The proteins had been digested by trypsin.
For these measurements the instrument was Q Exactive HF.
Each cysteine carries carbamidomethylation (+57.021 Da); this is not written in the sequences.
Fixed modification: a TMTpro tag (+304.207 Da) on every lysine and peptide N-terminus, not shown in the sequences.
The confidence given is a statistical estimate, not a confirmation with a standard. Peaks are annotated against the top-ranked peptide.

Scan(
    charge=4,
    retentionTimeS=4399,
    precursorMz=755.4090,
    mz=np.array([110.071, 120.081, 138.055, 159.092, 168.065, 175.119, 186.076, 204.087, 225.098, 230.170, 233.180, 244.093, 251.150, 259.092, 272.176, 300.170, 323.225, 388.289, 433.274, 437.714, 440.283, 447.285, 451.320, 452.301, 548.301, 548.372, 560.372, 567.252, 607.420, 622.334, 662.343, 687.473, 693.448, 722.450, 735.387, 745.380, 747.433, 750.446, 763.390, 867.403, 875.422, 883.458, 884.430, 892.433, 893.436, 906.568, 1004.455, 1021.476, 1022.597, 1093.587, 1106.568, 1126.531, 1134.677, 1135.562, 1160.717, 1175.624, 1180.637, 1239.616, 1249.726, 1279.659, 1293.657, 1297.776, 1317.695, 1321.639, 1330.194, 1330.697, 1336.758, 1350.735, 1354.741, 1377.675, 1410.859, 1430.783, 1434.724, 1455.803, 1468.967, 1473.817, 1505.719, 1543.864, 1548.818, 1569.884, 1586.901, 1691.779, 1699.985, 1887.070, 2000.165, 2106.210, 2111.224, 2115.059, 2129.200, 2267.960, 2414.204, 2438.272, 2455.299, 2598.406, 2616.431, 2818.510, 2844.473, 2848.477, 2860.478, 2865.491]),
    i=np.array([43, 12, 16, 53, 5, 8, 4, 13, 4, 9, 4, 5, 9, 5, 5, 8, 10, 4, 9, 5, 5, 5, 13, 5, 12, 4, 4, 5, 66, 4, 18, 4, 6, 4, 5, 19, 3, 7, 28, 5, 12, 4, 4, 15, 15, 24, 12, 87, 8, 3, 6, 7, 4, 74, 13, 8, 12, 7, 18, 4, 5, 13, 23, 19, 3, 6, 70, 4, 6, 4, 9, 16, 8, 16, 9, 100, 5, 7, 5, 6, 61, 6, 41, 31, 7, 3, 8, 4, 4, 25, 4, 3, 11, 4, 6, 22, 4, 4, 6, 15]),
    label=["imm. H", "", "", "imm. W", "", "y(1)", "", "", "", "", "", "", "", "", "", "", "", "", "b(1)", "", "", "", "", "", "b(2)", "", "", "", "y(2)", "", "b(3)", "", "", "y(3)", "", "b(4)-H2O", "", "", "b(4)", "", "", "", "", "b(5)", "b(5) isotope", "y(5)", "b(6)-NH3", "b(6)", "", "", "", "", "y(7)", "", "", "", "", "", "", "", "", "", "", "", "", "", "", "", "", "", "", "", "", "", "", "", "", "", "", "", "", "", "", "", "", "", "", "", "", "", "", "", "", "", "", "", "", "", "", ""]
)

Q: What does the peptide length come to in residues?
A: The peptide has 20 residues.

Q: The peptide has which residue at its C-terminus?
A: Arginine, R.

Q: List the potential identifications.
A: QDNTEELWLLHSNIDAIDKR (0.99)